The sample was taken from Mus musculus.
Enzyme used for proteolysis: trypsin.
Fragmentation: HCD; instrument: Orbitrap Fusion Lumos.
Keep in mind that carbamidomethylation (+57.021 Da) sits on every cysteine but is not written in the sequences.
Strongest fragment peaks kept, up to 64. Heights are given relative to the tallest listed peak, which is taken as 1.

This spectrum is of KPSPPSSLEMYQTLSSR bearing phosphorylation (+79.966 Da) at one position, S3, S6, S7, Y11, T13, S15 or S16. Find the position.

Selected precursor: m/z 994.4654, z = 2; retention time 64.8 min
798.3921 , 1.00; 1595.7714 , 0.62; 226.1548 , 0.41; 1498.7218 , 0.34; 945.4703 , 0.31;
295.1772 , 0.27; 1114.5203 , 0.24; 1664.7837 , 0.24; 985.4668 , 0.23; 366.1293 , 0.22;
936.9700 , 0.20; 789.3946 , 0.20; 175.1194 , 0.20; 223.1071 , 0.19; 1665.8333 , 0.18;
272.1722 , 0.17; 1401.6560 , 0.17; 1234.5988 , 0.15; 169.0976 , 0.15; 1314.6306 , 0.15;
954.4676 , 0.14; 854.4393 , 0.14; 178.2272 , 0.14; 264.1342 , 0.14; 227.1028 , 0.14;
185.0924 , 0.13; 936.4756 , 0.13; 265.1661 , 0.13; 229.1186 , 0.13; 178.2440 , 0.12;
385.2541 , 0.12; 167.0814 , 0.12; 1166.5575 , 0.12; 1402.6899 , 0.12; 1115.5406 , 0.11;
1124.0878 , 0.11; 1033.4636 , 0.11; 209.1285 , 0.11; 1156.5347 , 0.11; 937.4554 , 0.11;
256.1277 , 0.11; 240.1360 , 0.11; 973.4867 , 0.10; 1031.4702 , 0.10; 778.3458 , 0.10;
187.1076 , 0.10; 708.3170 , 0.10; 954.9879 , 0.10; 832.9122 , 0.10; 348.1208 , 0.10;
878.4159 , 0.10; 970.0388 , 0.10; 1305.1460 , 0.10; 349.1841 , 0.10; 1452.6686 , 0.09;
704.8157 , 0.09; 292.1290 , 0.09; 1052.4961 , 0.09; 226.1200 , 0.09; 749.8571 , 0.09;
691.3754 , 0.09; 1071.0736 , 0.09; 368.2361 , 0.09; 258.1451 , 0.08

KPS(ph)PPSSLEMYQTLSSR, with S3 as the site. S3, not S6, is consistent with y14²⁺ at 798.3921, y13 at 1498.7218 and y14 at 1595.7714. S3, not S7, is consistent with y14²⁺ at 798.3921, y13 at 1498.7218 and y14 at 1595.7714. Take y14²⁺ at 798.3921, y13 at 1498.7218 and y14 at 1595.7714: this evidence fits S3 and not Y11.

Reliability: 85%
Other contenders: PKS(ph)PPSSLEMYQTLSSR, probability 15%
Peak labels under the best match: 167.0814 PS-H2O internal | 175.1194 y1 | 185.0924 PS internal | 209.1285 b2-NH3 | 226.1548 b2 | 264.1342 YQ-CO internal | 292.1290 YQ internal | 295.1772 b3-H3PO4 | 349.1841 y3 | 691.3754 y6 | 749.8571 y13²⁺ | 789.3946 y14-H2O²⁺ | 798.3921 y14²⁺ | 832.9122 y15-H3PO4²⁺ | 854.4393 y7 | 945.4703 precursor-H3PO4²⁺ | 985.4668 y8 | 1114.5203 y9 | 1314.6306 y11 | 1401.6560 y12 | 1498.7218 y13 | 1595.7714 y14 | 1664.7837 y15-H3PO4